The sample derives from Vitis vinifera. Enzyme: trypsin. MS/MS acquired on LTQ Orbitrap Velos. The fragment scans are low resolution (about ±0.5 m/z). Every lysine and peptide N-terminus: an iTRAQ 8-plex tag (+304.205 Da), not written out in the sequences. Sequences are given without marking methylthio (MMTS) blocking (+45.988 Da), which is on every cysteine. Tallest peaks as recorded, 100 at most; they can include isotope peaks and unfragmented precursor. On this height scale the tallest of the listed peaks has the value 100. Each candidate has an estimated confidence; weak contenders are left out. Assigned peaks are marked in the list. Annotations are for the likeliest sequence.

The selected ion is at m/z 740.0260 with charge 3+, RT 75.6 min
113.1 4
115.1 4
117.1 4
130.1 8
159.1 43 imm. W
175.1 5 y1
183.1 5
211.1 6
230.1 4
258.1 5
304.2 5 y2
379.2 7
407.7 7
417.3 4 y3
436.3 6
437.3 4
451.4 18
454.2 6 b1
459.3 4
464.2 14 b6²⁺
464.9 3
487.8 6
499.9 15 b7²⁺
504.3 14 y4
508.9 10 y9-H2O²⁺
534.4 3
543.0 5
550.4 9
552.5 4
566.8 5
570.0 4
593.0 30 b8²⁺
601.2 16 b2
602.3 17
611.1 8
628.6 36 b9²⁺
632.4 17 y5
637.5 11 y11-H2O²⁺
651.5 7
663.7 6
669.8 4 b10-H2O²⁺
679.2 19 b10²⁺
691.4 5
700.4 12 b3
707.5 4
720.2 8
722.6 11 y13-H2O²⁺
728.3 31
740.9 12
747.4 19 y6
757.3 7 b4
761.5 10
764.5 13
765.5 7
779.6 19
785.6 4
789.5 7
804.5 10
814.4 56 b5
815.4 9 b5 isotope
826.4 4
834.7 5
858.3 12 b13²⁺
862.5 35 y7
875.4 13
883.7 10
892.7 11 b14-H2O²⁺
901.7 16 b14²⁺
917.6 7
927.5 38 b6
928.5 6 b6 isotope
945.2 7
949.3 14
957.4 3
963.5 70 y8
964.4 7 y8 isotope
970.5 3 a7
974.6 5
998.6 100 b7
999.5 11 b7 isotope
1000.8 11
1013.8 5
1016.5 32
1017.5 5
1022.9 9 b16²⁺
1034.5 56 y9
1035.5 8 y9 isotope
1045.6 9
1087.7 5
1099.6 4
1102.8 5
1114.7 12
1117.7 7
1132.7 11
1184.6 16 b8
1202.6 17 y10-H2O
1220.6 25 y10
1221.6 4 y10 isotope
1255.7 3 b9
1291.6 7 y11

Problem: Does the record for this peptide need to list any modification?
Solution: No reportable modification.

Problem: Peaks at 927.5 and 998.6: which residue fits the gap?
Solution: They sit 71.1 apart, and that matches alanine (A) (residue mass 71.0).

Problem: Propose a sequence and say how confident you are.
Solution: CFVGGLAWATDDQSLER [90%]

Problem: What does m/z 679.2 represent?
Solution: m/z 679.2: b10²⁺, the first 10 residues (CFVGGLAWAT), charge 2+.

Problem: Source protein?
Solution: Glycine-rich RNA-binding protein GRP1A (GRP1_1, A0A438C0X4), residues 10 to 26; number of other genes with the same peptide: 1.